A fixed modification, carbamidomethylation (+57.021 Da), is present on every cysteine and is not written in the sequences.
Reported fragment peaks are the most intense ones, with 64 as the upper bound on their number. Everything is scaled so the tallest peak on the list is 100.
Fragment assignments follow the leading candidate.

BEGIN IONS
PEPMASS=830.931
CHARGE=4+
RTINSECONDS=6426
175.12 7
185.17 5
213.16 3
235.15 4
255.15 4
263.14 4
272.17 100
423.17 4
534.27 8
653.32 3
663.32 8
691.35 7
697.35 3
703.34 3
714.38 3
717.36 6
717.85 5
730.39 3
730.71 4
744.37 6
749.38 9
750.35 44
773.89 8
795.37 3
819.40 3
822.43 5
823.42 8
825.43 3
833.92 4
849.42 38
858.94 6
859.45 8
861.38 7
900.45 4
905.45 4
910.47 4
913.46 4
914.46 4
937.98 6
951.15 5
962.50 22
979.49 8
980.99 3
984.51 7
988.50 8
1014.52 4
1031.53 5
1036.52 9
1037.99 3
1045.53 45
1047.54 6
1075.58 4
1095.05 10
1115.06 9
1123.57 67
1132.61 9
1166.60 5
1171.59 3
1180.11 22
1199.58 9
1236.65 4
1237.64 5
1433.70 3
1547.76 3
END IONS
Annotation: 175.12: y1 +R, 272.17: y2 +P, 534.27: y4 +FD, 663.32: y5 +E, 750.35: y6 +S, 849.42: y7 +V, 962.50: y8 +I, 1075.58: y9 +I, 1132.61: y10 +G, 263.14: b2 +VY, 423.17: b3 +C, 861.38: b7, 1199.58: b10 +PLQ, 773.89: b13++ +PHL, 823.42: b14++ +V, 858.94: b15++ +A, 937.98: b17++ +TG, 988.50: b18++ +T, 1045.53: b19++ +N, 697.35: b19+++, 1095.05: b20++ +V, 1123.57: b21++ +G, 749.38: b21+++, 1180.11: b22++ +I, 1236.65: b23++ +I, 255.15: y2-NH3, 979.49: b18-H2O++, 1036.52: b19-H2O++, 1115.06: b21-NH3++, 1171.59: b22-NH3++, 235.15: a2, 185.17: internal LV-CO, 213.16: internal LV, 859.45: b15++ iso1
What it could be: {"VYCMVAHPLQPHLVATGTNVGIIVSEFDPR": "99%"}
Modified residues: only the fixed ones
Formula: C149H234N40O42S2
Theoretical neutral mass: 3319.6846 Da
Cleavages seen: 19 of 29
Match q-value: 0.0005
Observed mass: 3319.695 Da
Order not shown by the fragments: V1-Y2, M4-H7, P8-Q10, P11-L13, T16-G17, F27-D28

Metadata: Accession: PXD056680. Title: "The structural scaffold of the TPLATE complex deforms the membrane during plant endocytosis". Sample from Arabidopsis thaliana. The peptides come from proteins digested with trypsin.